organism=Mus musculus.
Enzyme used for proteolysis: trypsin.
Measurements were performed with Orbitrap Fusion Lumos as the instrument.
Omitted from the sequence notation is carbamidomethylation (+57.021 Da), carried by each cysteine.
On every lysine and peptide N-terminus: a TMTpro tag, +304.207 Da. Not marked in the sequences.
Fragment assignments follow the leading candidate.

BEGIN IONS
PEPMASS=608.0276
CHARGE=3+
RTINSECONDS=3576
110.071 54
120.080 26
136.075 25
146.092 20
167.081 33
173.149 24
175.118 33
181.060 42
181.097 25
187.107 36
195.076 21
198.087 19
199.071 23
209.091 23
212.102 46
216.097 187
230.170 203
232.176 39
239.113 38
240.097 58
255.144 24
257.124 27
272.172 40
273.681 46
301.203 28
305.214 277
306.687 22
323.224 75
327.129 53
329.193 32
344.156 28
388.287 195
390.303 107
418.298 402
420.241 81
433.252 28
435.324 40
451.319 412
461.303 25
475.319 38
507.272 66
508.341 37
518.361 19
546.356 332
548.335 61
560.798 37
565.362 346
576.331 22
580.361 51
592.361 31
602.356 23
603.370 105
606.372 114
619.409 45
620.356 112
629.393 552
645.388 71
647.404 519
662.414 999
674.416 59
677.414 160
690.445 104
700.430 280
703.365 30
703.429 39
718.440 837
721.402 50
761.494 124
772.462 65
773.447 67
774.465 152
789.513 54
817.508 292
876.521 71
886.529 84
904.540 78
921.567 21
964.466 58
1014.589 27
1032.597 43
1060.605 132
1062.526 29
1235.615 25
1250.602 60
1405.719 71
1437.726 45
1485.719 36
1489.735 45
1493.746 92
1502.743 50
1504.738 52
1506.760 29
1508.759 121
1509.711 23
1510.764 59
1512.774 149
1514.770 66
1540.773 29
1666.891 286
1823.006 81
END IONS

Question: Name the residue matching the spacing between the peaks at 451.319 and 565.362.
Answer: The distance between the peaks is 114.043, which fits the residue mass of asparagine (N), 114.043.

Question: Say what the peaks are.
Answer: {"187.11": "int VS", "198.09": "int SQ-H2O", "212.10": "int PN", "216.10": "int SQ", "257.12": "int QQ", "305.21": "intact tag", "344.16": "int SQQ", "390.30": "a(1)", "418.30": "b(1)", "451.32": "y(1)", "518.36": "a(2)", "546.36": "b(2)", "548.34": "y(2)-NH3", "565.36": "y(2)", "602.36": "p-NH3+++", "619.41": "a(3)", "629.39": "b(3)-H2O", "645.39": "y(3)-NH3", "647.40": "b(3)", "662.41": "y(3)", "690.45": "a(4)", "700.43": "b(4)-H2O", "718.44": "b(4)", "772.46": "y(4)-H2O", "773.45": "y(4)-NH3", "789.51": "a(5)", "817.51": "b(5)", "886.53": "b(6)-H2O", "904.54": "b(6)", "1014.59": "b(7)-H2O", "1032.60": "b(7)"}

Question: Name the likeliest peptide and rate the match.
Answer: LQTAVSQQPNK, 99%
Probable second peptide in the scan: IGIDEDDKGPR (3+, m/z 608.34): y(1) 175.12, y(2) 272.17, y(3) 329.19, b(2) 475.32, b(4) 703.43, y(4) 761.49, y(5) 876.52, b(7) 1062.53, y(8) 1235.62, y(10) 1405.72